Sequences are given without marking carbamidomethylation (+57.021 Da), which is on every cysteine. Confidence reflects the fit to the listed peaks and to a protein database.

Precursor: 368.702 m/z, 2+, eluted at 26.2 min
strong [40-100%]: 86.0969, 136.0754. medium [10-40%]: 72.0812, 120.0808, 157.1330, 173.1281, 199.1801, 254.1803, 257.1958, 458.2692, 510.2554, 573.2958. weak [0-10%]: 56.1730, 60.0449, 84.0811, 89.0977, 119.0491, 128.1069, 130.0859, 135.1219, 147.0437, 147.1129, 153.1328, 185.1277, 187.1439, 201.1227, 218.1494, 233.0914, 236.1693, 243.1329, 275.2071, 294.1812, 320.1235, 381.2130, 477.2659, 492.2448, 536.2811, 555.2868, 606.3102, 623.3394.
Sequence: SLGNFAK, 70%
Neutral mass: 735.389 Da
What each peak is: Imm-L/I at 86.0969, a2 at 173.1281, Imm-F at 120.0808, Imm-K-NH3 at 84.0811, y1 at 147.1129, y5 at 536.2811, y2 at 218.1494, b2 at 201.1227, a1 at 60.0449, y1-NH3 at 130.0859

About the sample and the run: This sample is of Schistosoma mansoni origin. The sample: material: esophageal fragment of adult worm; time: adult, 45 days after mouse infection. Cleaved with trypsin. Measured on Q Exactive HF.